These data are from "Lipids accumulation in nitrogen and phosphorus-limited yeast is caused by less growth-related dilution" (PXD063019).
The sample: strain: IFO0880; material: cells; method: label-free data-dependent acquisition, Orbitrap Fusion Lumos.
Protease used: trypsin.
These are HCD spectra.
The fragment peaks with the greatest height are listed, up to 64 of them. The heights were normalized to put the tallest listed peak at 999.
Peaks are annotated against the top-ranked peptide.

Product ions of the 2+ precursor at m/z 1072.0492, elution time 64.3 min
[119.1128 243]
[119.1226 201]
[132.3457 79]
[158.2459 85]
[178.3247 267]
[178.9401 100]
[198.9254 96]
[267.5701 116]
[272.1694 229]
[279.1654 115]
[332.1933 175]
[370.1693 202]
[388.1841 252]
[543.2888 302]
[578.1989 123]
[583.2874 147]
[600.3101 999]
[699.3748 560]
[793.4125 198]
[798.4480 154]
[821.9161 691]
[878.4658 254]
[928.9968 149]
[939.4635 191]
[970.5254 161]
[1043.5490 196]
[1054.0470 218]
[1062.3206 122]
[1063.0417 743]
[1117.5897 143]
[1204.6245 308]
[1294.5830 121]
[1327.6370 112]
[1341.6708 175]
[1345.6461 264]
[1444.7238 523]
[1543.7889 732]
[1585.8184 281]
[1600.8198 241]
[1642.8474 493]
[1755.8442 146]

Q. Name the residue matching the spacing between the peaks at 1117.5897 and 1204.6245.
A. The gap equals 87.0348 and corresponds to serine (S), which has a residue mass of 87.0320.

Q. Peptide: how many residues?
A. Length: 22 residues.

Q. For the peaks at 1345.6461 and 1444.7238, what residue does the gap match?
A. The gap comes to 99.0777. The residue that fits is valine (V), residue mass 99.0684.

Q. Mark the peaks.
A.
332.1933,y4
543.2888,y6 +PN
600.3101,y7 +G
699.3748,y8 +V
798.4480,y9 +V
970.5254,y11 +TA
1117.5897,y12 +F
1204.6245,y13 +S
1341.6708,y14 +H
1585.8184,y16 +PF
793.4125,y16++
1642.8474,y17 +G
821.9161,y17++
878.4658,y18++ +I
928.9968,y19++ +T
1043.5490,y21++ +TQ
388.1841,b4
939.4635,b9
1345.6461,b13
1444.7238,b14 +V
1543.7889,b15 +V
1600.8198,b16 +G
583.2874,y7-NH3
370.1693,b4-H2O
1327.6370,b13-H2O
1063.0417,precursor-H2O++

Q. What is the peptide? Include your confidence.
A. GTQTIGPFHSFTAVVGPNGAGK
Estimated confidence: firm
Competing matches: none found

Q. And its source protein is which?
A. Structural maintenance of chromosomes protein (FGENESH: predicted gene_18.26, A0A0K3CPF8, Rhodotorula toruloides), residues 15 to 36.

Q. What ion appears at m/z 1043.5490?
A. The ion at m/z 1043.5490 is y21++, corresponding to the last 21 residues (TQTIGPFHSFTAVVGPNGAGK), charge 2+.

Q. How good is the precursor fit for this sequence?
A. m/z (calc) = 1072.0502; error = -0.9 ppm.

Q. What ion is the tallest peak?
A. That's y7 at m/z 600.3101, in other words the last 7 residues (GPNGAGK), charge 1+.